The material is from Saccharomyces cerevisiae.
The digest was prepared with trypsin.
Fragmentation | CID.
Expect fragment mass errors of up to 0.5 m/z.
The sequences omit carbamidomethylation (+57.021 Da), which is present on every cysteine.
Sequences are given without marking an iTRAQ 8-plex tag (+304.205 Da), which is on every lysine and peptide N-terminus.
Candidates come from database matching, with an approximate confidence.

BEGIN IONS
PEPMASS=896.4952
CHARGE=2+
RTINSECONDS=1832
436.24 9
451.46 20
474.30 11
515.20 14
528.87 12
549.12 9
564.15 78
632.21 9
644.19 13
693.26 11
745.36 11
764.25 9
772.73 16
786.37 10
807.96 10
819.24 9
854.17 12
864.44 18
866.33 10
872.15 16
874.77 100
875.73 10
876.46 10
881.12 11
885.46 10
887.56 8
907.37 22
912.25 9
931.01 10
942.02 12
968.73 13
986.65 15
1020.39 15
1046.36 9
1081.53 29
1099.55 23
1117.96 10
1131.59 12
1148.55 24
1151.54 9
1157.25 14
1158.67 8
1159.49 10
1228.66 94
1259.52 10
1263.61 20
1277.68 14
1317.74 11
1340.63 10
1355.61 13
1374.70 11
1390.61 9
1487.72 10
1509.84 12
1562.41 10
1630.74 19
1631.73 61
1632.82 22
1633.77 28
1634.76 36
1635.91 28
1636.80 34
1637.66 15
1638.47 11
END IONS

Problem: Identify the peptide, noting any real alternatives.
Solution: PLEQLTLEPYER
Confidence in the match: confident

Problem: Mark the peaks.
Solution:
y4	564.15
y5	693.26
y7	907.37
y8	1020.39
y9	1148.55
y10	1277.68
y11	1390.61
b2	515.20
b3	644.19
b5	885.46
b6	986.65
b7	1099.55
b8	1228.66
y9-NH3	1131.59
y10-H2O	1259.52
b7-H2O	1081.53
p-H2O(2+)	887.56

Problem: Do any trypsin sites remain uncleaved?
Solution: It has none.

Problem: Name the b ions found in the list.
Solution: b2, b3, b5, b6, b7 and b8.